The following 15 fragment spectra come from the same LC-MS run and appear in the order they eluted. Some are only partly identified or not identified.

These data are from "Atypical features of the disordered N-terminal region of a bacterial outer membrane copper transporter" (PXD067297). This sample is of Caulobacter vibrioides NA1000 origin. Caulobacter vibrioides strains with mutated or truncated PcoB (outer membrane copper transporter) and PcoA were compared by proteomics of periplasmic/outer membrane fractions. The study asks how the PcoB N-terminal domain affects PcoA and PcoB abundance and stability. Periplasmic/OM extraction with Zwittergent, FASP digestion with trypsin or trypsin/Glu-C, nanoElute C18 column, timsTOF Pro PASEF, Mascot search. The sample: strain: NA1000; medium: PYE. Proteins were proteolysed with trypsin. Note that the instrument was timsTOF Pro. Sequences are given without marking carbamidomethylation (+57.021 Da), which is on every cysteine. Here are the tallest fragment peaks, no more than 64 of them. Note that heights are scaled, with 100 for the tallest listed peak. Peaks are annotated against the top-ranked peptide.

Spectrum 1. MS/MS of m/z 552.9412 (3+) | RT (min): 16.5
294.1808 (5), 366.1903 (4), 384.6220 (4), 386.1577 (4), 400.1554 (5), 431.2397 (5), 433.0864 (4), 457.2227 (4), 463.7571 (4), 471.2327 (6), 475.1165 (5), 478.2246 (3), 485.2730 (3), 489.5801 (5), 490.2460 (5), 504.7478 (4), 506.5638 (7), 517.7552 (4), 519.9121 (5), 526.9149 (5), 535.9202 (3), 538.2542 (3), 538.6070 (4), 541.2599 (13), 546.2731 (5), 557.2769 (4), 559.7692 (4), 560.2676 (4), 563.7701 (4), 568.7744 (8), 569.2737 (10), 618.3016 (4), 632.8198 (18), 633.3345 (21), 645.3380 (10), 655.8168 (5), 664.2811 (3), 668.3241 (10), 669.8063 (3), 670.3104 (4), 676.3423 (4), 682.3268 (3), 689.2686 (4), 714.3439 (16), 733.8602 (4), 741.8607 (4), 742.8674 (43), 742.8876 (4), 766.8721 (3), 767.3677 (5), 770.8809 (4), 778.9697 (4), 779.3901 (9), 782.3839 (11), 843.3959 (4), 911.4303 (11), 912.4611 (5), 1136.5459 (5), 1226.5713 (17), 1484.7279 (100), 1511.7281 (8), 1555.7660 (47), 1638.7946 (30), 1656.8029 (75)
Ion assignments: y12+ = 1484.7279, precursor+ = 1656.8029, y13+ = 1555.7660, y12++ = 742.8674, y10++ = 632.8198, b11+ = 1226.5713, y11++ = 714.3439, y7+ = 911.4303, y6+ = 782.3839, y5+ = 645.3380, y9++ isotope = 569.2737, y9++ = 568.7744, y3+ = 431.2397, y2+ = 294.1808, y9+ = 1136.5459, y4+ = 546.2731, y12-H2O++ = 733.8602, y9-NH3++ = 560.2676, y9-H2O++ = 559.7692, b12++ = 682.3268
Possible sequences:
1) TAGYKPQEHVDHFK, 99%
PTMs: none
Calculated monoisotopic mass: 1655.8056 Da
Error: -2.3 ppm
Bonds covered: 11 of 13
Species: Caulobacter vibrioides

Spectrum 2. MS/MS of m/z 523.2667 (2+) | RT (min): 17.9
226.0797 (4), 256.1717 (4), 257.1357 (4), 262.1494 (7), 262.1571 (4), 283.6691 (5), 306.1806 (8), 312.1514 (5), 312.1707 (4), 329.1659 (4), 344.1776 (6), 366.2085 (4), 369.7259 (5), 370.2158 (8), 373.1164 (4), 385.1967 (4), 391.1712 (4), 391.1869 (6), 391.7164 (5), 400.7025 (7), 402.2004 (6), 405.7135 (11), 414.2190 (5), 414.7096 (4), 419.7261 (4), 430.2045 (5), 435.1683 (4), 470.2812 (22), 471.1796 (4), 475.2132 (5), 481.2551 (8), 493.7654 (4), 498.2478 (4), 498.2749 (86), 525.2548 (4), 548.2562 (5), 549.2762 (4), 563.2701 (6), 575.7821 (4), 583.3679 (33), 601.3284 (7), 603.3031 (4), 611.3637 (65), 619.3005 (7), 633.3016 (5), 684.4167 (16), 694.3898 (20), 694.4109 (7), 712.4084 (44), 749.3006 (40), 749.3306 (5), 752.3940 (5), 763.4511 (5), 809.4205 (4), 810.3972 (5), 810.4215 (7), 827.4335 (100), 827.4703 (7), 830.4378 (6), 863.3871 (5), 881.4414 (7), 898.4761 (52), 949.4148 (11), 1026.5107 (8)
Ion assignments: b7+ = 827.4335, b4+ = 498.2749, b5+ = 611.3637, b8+ = 898.4761, b6+ = 712.4084, a5+ = 583.3679, a4+ = 470.2812, b6-H2O+ = 694.3898, b7-NH3++ = 405.7135, b4-NH3+ = 481.2551, b3+ = 370.2158, b5++ = 306.1806, b8-NH3+ = 881.4414, b7-NH3+ = 810.4215, y5+ = 548.2562, b7++ = 414.2190, b7-H2O+ = 809.4205, b2+ = 256.1717, y4+ = 435.1683
Possible sequences:
1) RVNQLTDAE, 99%
PTMs: none
Calculated monoisotopic mass: 1044.5200 Da
Error: -1.1 ppm
Bonds covered: 7 of 8
Species: Caulobacter vibrioides

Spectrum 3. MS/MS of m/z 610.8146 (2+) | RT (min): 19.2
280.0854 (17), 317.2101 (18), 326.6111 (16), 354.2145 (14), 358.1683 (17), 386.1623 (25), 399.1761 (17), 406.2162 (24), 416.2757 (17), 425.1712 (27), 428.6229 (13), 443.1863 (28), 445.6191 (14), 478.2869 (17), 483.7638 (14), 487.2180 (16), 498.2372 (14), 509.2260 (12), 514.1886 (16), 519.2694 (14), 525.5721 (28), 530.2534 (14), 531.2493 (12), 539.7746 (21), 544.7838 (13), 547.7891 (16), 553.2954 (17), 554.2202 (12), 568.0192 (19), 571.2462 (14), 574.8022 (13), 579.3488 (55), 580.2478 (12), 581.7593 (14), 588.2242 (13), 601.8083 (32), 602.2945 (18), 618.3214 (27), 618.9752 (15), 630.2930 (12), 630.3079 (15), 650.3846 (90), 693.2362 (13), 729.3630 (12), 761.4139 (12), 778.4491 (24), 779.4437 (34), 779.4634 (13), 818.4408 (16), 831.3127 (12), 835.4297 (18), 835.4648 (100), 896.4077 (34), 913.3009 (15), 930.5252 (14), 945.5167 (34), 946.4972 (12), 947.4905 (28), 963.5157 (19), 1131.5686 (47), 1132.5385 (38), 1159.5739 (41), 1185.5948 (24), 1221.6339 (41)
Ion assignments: y8+ = 835.4648, y6+ = 650.3846, y5+ = 579.3488, precursor-H2O++ = 601.8083, b5+ = 443.1863, b5-H2O+ = 425.1712, b4+ = 386.1623, y7+ = 778.4491, y9+ = 963.5157, precursor-NH3++ = 602.2945, a4+ = 358.1683, y8-NH3+ = 818.4408, b6+ = 571.2462, b6-NH3+ = 554.2202, y7-NH3+ = 761.4139, y9-NH3+ = 946.4972
Possible sequences:
1) AGQ[Deamidated]QGQAYVVAK, 85%
2) something else, 15%
PTMs: deamidation on Q3
Calculated monoisotopic mass: 1219.6197 Da
Error: -4.1 ppm
Bonds covered: 5 of 11
Species: Caulobacter vibrioides

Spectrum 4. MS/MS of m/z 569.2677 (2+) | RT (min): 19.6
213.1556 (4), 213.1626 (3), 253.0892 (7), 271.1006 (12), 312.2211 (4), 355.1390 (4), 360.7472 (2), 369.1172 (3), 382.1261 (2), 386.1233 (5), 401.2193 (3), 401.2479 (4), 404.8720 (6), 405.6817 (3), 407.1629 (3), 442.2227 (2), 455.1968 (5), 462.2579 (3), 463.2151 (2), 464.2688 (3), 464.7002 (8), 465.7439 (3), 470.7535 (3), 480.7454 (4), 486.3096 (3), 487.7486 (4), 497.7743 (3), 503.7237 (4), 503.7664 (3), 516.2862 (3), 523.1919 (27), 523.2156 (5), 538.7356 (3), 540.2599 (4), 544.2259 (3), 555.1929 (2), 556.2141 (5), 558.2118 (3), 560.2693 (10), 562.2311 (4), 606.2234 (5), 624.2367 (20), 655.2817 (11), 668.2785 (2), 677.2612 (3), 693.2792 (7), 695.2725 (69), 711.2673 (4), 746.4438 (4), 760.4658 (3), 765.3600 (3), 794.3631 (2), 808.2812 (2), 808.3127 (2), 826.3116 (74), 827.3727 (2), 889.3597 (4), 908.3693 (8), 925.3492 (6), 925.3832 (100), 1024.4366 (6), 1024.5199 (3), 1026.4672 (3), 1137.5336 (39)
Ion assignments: y8+ = 925.3832, y7+ = 826.3116, y6+ = 695.2725, precursor+ = 1137.5336, y4+ = 523.1919, y5+ = 624.2367, y2+ = 271.1006, precursor-H2O++ = 560.2693, y2-H2O+ = 253.0892, y9+ = 1024.4366, y3+ = 386.1233, y5-H2O+ = 606.2234, y9-H2O++ = 503.7237, y6-H2O+ = 677.2612, VVMA internal = 401.2193, b2+ = 213.1626, y7-H2O+ = 808.3127
Possible sequences:
1) IVVMATHDHD, 99%
PTMs: none
Calculated monoisotopic mass: 1136.5284 Da
Error: -6.7 ppm
Bonds covered: 8 of 9
Species: Caulobacter vibrioides

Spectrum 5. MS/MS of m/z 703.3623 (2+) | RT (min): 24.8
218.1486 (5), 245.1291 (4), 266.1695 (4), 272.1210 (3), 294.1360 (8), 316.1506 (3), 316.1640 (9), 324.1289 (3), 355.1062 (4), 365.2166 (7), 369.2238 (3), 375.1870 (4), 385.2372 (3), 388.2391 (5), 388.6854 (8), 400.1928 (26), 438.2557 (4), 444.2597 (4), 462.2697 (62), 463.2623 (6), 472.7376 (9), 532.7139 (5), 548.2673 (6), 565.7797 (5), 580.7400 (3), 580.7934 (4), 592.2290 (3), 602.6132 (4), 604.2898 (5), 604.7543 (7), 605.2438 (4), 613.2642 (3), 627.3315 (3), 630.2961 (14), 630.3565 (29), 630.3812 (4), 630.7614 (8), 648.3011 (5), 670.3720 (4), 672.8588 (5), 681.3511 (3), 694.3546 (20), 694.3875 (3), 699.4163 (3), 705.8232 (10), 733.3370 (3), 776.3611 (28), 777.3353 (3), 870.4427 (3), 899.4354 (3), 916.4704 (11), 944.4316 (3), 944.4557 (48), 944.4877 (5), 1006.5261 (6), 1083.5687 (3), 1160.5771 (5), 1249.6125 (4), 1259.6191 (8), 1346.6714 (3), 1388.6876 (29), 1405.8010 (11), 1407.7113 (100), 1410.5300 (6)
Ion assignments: y4+ = 462.2697, b8+ = 944.4557, y6+ = 630.3565, b6+ = 776.3611, b3+ = 400.1928, precursor-H2O++ = 694.3546, b5-H2O+ = 630.2961, APF internal = 316.1640, b8++ = 472.7376, b11+ = 1259.6191, b6++ = 388.6854, y3+ = 365.2166, y9+ = 1006.5261, y2+ = 218.1486, b5+ = 648.3011, y4-H2O+ = 444.2597, y11+ = 1249.6125, PF internal = 245.1291
Possible sequences:
1) RQDFTQPAPFAK, 99%
PTMs: none
Calculated monoisotopic mass: 1404.7150 Da
Error: -3.5 ppm
Bonds covered: 8 of 11
Species: Caulobacter vibrioides

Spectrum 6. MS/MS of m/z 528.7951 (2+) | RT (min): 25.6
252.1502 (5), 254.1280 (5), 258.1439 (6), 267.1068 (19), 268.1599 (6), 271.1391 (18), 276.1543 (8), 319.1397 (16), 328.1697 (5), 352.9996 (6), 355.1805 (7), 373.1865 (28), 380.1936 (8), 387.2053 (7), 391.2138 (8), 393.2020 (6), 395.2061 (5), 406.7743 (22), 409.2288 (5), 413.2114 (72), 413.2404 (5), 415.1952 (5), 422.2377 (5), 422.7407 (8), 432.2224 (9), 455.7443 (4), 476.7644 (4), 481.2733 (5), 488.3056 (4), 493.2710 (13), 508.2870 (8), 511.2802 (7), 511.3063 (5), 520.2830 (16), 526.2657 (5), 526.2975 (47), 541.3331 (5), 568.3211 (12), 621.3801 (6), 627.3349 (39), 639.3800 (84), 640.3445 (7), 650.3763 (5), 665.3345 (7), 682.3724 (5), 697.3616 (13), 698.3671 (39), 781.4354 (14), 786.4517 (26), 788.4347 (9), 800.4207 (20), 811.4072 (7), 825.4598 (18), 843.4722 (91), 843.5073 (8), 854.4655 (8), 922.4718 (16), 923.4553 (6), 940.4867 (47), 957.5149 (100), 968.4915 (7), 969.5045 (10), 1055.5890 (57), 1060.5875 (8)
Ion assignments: y8+ = 957.5149, y7+ = 843.4722, y5+ = 639.3800, y3+ = 413.2114, y4+ = 526.2975, y8-NH3+ = 940.4867, y6+ = 786.4517, HE internal = 267.1068, y7-H2O+ = 825.4598, b3+ = 271.1391, precursor-NH3++ = 520.2830, NGF internal = 319.1397, b7+ = 781.4354, NGFL internal = 432.2224, y4-H2O+ = 508.2870, y2+ = 276.1543, LHE internal = 380.1936, b7++ = 391.2138, y2-H2O+ = 258.1439, y5-H2O+ = 621.3801, y7++ = 422.2377, y3-H2O+ = 395.2061, y7-H2O++ = 413.2404, b8++ = 455.7443
Possible sequences:
1) VNGFLLHEK, 99%
PTMs: none
Calculated monoisotopic mass: 1055.5764 Da
Error: -0.7 ppm
Bonds covered: 8 of 8
Species: Caulobacter vibrioides

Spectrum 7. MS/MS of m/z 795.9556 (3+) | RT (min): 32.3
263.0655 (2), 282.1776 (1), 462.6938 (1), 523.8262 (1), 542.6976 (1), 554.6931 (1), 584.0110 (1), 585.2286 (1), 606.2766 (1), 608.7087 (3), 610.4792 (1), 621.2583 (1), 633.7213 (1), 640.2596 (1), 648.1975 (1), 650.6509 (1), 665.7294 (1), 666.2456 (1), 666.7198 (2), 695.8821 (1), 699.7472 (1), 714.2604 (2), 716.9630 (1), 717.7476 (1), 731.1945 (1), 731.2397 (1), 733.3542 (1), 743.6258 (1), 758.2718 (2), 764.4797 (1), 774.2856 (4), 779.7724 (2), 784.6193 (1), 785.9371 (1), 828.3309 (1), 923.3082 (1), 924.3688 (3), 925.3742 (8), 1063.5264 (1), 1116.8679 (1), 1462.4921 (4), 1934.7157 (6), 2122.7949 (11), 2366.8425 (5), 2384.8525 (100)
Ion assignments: precursor+ = 2384.8525, y19+ = 2122.7949, y8+ isotope = 925.3742, y17+ = 1934.7157, precursor-CH4SO+++ = 774.2856, y8+ = 924.3688, b2+ = 263.0655, b14++ = 779.7724, b13++ = 731.2397, b10++ = 542.6976, y8++ = 462.6938, y5-H2O+ = 621.2583, b12++ = 665.7294
Possible sequences:
1) DM[Oxidation]GMGNMHHGMDMPGMDMSMR selected as M+1, 45%
2) DMGM[Oxidation]GNMHHGMDMPGMDMSMR selected as M+1, 5%
3) something else, 50%

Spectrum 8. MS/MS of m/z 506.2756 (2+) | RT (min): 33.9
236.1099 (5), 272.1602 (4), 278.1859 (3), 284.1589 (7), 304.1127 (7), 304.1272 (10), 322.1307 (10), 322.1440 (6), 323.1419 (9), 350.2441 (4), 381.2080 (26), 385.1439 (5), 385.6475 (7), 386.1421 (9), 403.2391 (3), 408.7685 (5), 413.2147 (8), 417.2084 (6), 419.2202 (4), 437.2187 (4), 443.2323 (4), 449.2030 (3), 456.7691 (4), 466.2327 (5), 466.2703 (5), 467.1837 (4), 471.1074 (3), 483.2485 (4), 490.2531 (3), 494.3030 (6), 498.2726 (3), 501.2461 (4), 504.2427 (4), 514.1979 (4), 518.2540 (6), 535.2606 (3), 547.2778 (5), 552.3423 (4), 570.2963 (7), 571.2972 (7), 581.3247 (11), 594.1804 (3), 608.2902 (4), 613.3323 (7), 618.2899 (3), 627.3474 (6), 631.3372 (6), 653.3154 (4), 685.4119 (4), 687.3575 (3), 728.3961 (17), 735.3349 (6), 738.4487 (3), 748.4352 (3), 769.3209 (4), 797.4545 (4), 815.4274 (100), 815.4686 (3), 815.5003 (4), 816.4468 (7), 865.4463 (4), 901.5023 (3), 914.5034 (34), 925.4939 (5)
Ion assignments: y7+ = 815.4274, y8+ = 914.5034, y3+ = 381.2080, y6+ = 728.3961, y5+ = 581.3247, b4-H2O+ = 413.2147, b6-H2O+ = 613.3323, b3+ = 284.1589, b5+ = 518.2540, b6+ = 631.3372, y4+ = 494.3030, b8+ = 865.4463
Possible sequences:
1) PVSFSLYAK, 99%
PTMs: none
Calculated monoisotopic mass: 1010.5437 Da
Error: -6.9 ppm
Bonds covered: 7 of 8
Species: Caulobacter vibrioides

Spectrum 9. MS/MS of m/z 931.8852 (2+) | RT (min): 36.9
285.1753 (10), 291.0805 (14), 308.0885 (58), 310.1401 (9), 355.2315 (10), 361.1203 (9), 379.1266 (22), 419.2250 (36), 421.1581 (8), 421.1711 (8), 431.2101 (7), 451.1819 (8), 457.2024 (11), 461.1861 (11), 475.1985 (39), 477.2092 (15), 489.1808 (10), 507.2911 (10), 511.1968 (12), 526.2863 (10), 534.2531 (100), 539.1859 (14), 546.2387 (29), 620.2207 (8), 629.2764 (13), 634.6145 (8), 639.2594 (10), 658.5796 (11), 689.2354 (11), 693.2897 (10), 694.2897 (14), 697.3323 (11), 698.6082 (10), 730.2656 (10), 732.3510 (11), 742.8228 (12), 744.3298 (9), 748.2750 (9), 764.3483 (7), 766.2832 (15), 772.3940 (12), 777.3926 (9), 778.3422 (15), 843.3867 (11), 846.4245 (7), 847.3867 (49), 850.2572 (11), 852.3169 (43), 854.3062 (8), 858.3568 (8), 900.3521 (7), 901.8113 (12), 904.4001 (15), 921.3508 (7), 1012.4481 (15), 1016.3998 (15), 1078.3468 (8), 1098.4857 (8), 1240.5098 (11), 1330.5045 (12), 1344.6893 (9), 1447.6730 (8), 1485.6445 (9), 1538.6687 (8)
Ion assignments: b5+ = 534.2531, y2+ = 308.0885, b8+ = 847.3867, SCQV internal = 475.1985, b4+ = 419.2250, y3+ = 379.1266, y6+ = 766.2832, YSCQ internal = 539.1859, b7+ = 732.3510, y6-H2O+ = 748.2750, y3-H2O+ = 361.1203, SAFD internal = 421.1711, b14-NH3+ = 1538.6687
Possible sequences:
1) ISAFDPTDYSCQVACE, 90%
PTMs: only the fixed ones
Calculated monoisotopic mass: 1861.7499 Da
Error: +3.2 ppm
Bonds covered: 7 of 15
Species: Caulobacter vibrioides

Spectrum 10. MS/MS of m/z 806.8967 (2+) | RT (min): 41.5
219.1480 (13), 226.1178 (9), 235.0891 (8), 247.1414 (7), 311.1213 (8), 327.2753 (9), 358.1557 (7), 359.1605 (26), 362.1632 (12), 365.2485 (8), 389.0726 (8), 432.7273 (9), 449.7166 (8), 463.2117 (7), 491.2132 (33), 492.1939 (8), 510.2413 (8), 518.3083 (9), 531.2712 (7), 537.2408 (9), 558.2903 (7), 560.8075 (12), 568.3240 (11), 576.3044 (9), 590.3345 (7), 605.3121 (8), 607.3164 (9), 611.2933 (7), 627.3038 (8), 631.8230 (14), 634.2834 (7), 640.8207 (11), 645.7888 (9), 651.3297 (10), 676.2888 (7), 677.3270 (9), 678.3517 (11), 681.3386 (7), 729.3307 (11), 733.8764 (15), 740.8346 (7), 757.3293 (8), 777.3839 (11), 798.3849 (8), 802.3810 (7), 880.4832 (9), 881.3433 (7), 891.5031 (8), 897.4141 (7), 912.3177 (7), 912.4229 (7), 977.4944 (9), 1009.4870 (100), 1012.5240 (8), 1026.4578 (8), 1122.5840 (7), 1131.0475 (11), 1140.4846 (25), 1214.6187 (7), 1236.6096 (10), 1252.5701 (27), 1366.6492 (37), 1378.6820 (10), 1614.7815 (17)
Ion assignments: y10+ = 1009.4870, y13+ = 1366.6492, b4+ = 491.2132, y4-H2O+ = 359.1605, a2+ = 219.1480, b3+ = 362.1632, b11+ = 1236.6096, b13+ = 1378.6820, PIAHV internal = 518.3083, y2+ = 235.0891, precursor-NH3++ = 798.3849, y5+ = 492.1939, DEL internal = 358.1557, y11+ = 1122.5840, b2+ = 247.1414, a4+ = 463.2117, y9+ = 912.4229
Possible sequences:
1) FVDELPIAHVDAASE, 75%
2) something else, 25%

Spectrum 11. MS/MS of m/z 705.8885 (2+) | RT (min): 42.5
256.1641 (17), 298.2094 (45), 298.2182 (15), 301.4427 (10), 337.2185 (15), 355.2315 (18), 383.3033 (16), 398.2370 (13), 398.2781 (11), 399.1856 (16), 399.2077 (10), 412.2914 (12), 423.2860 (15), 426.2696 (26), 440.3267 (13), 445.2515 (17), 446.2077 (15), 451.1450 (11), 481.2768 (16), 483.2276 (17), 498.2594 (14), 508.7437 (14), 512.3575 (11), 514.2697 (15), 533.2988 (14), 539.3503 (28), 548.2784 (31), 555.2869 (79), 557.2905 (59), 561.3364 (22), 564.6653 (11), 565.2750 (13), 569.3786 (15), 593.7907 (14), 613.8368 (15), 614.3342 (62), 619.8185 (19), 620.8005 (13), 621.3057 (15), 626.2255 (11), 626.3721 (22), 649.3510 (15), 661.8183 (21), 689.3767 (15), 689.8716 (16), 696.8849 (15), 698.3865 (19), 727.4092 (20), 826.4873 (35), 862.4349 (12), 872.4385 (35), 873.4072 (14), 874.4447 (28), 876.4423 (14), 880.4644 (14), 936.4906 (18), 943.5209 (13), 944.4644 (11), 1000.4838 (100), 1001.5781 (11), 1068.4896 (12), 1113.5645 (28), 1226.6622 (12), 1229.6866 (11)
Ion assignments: y11+ = 1000.4838, y6+ = 555.2869, y12++ = 557.2905, b3+ = 298.2094, y9+ = 872.4385, y12-H2O++ = 548.2784, b6+ = 539.3503, y12+ = 1113.5645, y11-CH4SO+ = 936.4906, ALIG internal = 355.2315, y14++ = 649.3510, y13++ = 613.8368, precursor-H2O++ = 696.8849, y5+ = 498.2594, y13+ = 1226.6622, y8-H2O++ = 399.2077
Possible sequences:
1) IALIGAGM[Oxidation]IGGTLAH, 99%
PTMs: oxidation on M8
Calculated monoisotopic mass: 1409.7701 Da
Error: -5.4 ppm
Bonds covered: 7 of 14
Species: Caulobacter vibrioides

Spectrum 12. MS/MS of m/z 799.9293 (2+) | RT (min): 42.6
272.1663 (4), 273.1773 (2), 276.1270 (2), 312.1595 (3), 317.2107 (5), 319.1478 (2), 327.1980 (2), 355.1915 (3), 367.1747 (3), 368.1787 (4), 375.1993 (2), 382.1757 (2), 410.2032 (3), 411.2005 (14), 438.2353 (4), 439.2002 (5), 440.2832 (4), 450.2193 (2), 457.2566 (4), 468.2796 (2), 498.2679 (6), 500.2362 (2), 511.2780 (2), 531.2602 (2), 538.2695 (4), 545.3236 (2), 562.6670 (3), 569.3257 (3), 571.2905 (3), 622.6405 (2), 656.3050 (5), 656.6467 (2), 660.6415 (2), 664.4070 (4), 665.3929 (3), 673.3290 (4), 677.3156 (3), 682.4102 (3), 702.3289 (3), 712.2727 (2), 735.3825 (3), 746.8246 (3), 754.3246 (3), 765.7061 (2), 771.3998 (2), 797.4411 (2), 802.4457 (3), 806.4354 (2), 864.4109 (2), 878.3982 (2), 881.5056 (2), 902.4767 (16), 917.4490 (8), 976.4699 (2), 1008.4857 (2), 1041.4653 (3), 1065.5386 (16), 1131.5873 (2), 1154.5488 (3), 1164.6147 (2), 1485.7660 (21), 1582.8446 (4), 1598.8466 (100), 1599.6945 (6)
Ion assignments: precursor+ = 1598.8466, y14+ = 1485.7660, y8+ = 917.4490, y4+ = 457.2566, a5+ = 440.2832, b7-H2O+ = 664.4070, y2+ = 272.1663, b4+ = 355.1915, b7+ = 682.4102, b6+ = 569.3257, y5+ = 571.2905, a4+ = 327.1980, b5+ = 468.2796, b9+ = 881.5056, y10+ = 1131.5873
Possible sequences:
1) IPGSLTLAQFNANPR, 99%
PTMs: none
Calculated monoisotopic mass: 1597.8576 Da
Error: -8.5 ppm
Bonds covered: 9 of 14
Species: Caulobacter vibrioides

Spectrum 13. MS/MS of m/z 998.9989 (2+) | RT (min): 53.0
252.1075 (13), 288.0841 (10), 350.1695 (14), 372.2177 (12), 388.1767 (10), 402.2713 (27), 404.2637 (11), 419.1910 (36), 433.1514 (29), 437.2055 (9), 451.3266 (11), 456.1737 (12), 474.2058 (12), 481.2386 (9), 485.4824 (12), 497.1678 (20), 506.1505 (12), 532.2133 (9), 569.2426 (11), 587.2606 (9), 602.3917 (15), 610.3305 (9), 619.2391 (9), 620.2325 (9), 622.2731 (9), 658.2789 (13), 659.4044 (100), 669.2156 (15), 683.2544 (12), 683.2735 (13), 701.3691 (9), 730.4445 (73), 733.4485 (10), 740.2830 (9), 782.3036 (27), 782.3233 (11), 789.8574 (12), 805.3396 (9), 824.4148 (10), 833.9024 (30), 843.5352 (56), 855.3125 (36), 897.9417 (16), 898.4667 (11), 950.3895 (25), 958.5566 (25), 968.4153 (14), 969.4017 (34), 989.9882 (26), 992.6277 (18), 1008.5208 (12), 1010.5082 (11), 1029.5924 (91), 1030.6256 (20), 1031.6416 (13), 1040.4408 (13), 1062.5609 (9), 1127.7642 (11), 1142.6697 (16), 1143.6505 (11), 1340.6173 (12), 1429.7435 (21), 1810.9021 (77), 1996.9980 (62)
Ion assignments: y7+ = 659.4044, y11+ = 1029.5924, y18+ = 1810.9021, y8+ = 730.4445, precursor+ = 1996.9980, y9+ = 843.5352, b8+ = 855.3125, b4-H2O+ = 419.1910, y4+ = 402.2713, precursor-H2O++ = 989.9882, y10+ = 958.5566, b9-H2O+ = 950.3895, y15+ = 1429.7435, YSMD internal = 497.1678, y12+ = 1142.6697, y6+ = 602.3917, b9+ = 968.4153, b3+ = 350.1695, b6+ = 683.2735, y17++ = 824.4148, DGD internal = 288.0841, b4+ = 437.2055, b7+ = 740.2830
Possible sequences:
1) SVYSMDGDIADLAGTVALAK, 99%
PTMs: none
Calculated monoisotopic mass: 1995.9823 Da
Error: +0.5 ppm
Bonds covered: 14 of 19
Species: Caulobacter vibrioides

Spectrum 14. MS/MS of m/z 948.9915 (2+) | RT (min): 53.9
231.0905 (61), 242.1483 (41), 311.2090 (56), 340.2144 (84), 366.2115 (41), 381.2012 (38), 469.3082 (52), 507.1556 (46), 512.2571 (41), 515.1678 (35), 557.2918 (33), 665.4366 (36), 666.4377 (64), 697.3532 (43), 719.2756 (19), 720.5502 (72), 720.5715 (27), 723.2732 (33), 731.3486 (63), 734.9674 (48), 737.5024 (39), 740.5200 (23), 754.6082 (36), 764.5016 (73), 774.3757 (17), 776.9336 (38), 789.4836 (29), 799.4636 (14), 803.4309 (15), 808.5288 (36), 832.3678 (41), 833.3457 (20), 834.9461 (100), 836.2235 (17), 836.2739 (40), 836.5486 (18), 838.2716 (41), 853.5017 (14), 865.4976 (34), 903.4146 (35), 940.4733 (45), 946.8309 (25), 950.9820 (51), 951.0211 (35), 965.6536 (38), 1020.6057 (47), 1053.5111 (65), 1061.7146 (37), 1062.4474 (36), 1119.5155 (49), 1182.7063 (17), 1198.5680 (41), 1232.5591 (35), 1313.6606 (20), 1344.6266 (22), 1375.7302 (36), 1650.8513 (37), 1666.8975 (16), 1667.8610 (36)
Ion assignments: b7+ = 764.5016, b4+ = 469.3082, precursor-NH3++ = 940.4733, y7+ = 836.2739, b10+ = 1061.7146, b6+ = 665.4366, y9+ = 1062.4474, y11+ = 1232.5591, b15+ = 1666.8975
Possible sequences:
1) KLNIPVVAILDTNCDPD, 55%
2) something else, 45%

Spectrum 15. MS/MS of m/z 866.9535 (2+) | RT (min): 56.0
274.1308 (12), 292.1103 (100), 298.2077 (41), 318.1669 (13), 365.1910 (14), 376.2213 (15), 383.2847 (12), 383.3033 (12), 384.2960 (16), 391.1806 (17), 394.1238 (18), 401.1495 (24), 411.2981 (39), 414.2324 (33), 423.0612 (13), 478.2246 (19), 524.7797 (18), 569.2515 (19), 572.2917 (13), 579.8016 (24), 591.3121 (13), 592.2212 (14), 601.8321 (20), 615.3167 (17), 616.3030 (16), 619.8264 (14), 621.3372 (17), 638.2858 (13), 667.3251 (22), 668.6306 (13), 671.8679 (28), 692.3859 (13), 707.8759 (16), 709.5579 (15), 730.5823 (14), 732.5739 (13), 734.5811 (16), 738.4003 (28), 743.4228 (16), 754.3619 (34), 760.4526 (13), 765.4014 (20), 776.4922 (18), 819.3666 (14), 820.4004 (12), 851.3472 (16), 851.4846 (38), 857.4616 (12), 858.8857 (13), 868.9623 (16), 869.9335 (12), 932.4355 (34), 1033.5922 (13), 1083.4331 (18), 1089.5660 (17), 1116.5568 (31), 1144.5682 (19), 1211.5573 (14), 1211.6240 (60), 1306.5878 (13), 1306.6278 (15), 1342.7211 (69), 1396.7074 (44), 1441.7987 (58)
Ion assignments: y3+ = 292.1103, b12+ = 1342.7211, b11-H2O+ = 1211.6240, b13+ = 1441.7987, b3+ = 298.2077, b4+ = 411.2981, b8+ = 851.4846, y7+ = 754.3619, y6+ = 667.3251, VQSY internal = 478.2246, PDEVQ internal = 569.2515, y4+ = 391.1806, YLV internal = 376.2213, a4+ = 383.3033
Possible sequences:
1) LLALPDEVQSYLVSGE, 85%
2) something else, 15%
PTMs: none
Calculated monoisotopic mass: 1731.8931 Da
Error: -0.4 ppm
Bonds covered: 7 of 15
Species: Caulobacter vibrioides